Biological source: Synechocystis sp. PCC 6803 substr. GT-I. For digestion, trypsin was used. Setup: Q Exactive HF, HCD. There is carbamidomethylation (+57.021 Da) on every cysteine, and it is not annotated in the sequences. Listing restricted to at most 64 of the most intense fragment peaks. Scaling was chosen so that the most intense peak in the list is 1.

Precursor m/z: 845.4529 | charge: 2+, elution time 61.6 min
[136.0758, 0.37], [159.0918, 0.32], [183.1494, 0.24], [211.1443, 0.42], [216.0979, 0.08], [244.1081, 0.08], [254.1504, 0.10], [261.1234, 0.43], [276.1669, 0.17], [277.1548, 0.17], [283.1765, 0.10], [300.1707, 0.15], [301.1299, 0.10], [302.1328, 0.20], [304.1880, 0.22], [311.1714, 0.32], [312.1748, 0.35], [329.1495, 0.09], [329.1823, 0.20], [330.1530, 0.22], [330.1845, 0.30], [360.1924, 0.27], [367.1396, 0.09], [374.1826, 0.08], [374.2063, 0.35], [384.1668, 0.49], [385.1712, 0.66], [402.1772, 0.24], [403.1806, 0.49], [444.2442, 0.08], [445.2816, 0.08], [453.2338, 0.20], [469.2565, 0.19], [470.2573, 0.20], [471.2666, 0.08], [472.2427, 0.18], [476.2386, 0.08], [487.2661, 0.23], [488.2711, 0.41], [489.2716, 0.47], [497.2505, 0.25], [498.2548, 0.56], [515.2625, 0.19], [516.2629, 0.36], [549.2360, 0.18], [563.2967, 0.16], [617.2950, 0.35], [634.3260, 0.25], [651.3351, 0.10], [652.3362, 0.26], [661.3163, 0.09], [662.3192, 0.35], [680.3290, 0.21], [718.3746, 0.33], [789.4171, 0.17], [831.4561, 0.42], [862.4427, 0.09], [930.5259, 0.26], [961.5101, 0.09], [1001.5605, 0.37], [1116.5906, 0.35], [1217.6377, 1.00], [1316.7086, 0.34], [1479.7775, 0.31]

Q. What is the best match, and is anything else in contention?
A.
* LPYVTDAVIAELETR, probability 99%

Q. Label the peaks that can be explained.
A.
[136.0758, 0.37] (immonium Y), [159.0918, 0.32] (n/a), [183.1494, 0.24] (a2), [211.1443, 0.42] (b2), [216.0979, 0.08] (n/a), [244.1081, 0.08] (n/a), [254.1504, 0.10] (n/a), [261.1234, 0.43] (n/a), [276.1669, 0.17] (y2), [277.1548, 0.17] (n/a), [283.1765, 0.10] (n/a), [300.1707, 0.15] (n/a), [301.1299, 0.10] (n/a), [302.1328, 0.20] (n/a), [304.1880, 0.22] (n/a), [311.1714, 0.32] (n/a), [312.1748, 0.35] (n/a), [329.1495, 0.09] (n/a), [329.1823, 0.20] (n/a), [330.1530, 0.22] (n/a), [330.1845, 0.30] (n/a), [360.1924, 0.27] (int PYV), [367.1396, 0.09] (n/a), [374.1826, 0.08] (n/a), [374.2063, 0.35] (b3), [384.1668, 0.49] (n/a), [385.1712, 0.66] (n/a), [402.1772, 0.24] (n/a), [403.1806, 0.49] (n/a), [444.2442, 0.08] (n/a), [445.2816, 0.08] (n/a), [453.2338, 0.20] (n/a), [469.2565, 0.19] (n/a), [470.2573, 0.20] (n/a), [471.2666, 0.08] (n/a), [472.2427, 0.18] (n/a), [476.2386, 0.08] (n/a), [487.2661, 0.23] (n/a), [488.2711, 0.41] (n/a), [489.2716, 0.47] (n/a), [497.2505, 0.25] (n/a), [498.2548, 0.56] (n/a), [515.2625, 0.19] (n/a), [516.2629, 0.36] (n/a), [549.2360, 0.18] (n/a), [563.2967, 0.16] (n/a), [617.2950, 0.35] (n/a), [634.3260, 0.25] (n/a), [651.3351, 0.10] (n/a), [652.3362, 0.26] (n/a), [661.3163, 0.09] (n/a), [662.3192, 0.35] (n/a), [680.3290, 0.21] (n/a), [718.3746, 0.33] (y6), [789.4171, 0.17] (n/a), [831.4561, 0.42] (y7), [862.4427, 0.09] (n/a), [930.5259, 0.26] (y8), [961.5101, 0.09] (n/a), [1001.5605, 0.37] (y9), [1116.5906, 0.35] (y10), [1217.6377, 1.00] (y11), [1316.7086, 0.34] (y12), [1479.7775, 0.31] (y13)

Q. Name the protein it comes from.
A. Penicillin-binding protein 1B (mrcA, P74216), residues 290 to 304.

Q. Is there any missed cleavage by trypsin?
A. Missed cleavages: none.